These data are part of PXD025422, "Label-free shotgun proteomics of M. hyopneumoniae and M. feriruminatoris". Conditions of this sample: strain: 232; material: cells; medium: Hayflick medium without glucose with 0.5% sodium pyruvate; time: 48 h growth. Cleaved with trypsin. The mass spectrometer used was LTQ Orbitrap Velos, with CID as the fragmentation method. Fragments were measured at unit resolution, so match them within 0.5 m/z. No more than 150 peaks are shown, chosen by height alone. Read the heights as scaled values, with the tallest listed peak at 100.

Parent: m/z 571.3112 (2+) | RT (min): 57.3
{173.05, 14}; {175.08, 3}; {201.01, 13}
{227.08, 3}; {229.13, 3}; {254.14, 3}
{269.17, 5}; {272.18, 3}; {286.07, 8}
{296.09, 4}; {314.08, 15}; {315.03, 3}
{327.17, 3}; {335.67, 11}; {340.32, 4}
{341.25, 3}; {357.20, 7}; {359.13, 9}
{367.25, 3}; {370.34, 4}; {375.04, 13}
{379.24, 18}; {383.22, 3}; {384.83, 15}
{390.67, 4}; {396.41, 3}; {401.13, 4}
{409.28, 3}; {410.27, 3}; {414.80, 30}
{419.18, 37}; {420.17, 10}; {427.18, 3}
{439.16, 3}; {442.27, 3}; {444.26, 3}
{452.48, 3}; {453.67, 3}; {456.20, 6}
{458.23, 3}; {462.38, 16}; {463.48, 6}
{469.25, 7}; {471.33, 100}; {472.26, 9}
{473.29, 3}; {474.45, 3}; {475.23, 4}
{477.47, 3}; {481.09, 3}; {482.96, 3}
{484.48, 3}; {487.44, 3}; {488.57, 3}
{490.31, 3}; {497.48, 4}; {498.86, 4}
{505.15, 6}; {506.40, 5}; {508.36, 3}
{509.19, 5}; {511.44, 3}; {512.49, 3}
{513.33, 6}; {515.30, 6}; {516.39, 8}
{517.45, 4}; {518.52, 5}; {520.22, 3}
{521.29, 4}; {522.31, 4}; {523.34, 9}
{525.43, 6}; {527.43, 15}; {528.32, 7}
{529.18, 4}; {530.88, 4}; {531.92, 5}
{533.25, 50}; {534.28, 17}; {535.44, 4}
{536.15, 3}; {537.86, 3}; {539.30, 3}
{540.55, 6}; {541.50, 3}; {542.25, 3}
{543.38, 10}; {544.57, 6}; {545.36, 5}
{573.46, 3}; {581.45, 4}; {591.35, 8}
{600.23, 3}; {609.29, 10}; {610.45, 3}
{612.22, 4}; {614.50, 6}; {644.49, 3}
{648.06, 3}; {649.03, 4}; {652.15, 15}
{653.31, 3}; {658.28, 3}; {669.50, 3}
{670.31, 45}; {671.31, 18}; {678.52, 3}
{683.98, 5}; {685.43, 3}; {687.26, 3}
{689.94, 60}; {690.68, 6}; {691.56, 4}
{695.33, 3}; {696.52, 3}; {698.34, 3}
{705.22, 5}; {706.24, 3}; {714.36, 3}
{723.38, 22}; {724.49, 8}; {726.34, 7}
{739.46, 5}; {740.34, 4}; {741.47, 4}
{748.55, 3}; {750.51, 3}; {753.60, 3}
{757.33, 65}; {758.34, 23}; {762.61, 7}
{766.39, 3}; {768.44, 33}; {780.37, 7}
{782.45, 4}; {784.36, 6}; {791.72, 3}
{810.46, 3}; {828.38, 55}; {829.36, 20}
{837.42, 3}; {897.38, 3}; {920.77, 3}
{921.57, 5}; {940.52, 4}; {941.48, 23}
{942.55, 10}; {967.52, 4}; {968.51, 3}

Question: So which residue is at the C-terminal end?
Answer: Arginine, written R.

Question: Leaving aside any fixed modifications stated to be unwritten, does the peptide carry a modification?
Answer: Modifications to report: none.

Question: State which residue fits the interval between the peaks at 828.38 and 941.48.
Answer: The step is 113.10; leucine or isoleucine (L/I) has residue mass 113.08 and matches it.

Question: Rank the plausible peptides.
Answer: SLLASHNPFR
Est. probability: 0.99

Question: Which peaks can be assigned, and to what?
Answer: y8(2+) 471.33, y6 757.33, y7 828.38, y4 533.25, y5 670.31, y3 419.18, y7(2+) 414.80, y8 941.48, y6 M+1 758.34, b7 723.38, y7 M+1 829.36, y5 M+1 671.31, y6(2+) 379.24, y4 M+1 534.28, y8-H2O(2+) 462.38, b3 314.08, a2 173.05, b2 201.01, y5(2+) 335.67, y3 M+1 420.17, y8 M+1 942.55, b6 609.29, b5 472.26, a3 286.07, b7 M+1 724.49, a4 357.20, b9 967.52, y1 175.08, b6 M+1 610.45, b5 M+1 473.29